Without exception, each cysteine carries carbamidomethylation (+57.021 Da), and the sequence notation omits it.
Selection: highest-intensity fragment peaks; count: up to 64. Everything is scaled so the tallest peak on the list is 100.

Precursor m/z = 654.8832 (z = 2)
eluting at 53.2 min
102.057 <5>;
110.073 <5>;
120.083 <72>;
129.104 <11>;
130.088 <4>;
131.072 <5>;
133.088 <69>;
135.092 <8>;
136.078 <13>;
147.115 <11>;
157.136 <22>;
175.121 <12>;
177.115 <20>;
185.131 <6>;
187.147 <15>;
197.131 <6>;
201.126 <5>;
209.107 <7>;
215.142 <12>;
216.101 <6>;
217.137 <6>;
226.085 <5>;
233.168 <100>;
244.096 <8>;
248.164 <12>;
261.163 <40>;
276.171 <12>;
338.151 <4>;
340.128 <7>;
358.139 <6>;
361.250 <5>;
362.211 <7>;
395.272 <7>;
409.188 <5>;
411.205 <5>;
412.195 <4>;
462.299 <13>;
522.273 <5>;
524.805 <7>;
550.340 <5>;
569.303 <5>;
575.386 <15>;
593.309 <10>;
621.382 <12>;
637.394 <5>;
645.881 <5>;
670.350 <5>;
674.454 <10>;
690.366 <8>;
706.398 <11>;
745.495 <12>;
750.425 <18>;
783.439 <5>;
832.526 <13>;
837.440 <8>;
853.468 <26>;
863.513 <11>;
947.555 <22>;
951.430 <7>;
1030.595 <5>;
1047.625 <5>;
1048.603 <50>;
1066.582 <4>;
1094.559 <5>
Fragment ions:
147.115	y1
248.164	y2
361.250	y3
462.299	y4
575.386	y5
674.454	y6
745.495	y7
832.526	y8
947.555	y9
1048.603	y10
524.805	y10^2
261.163	b2
362.211	b3
129.104	y1-18
130.088	y1-17
1030.595	y10-18
233.168	a2
645.881	p-18^2
187.147	int LT-28
197.131	int LT-18
215.142	int LT
120.083	imm F
Candidate: FLTN[Deamidated]SAVLTITK
Posterior probability: 99%
Intensity explained: 52%
Taxon: Brochothrix thermosphacta

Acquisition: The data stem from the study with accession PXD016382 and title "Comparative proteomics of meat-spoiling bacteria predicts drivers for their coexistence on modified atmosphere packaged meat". Sample conditions: material: bacterial cells; medium: meat simulation medium; time: exponential growth phase. The peptides come from proteins digested with trypsin. The spectra come from Q Exactive HF-X, and fragmentation was by HCD.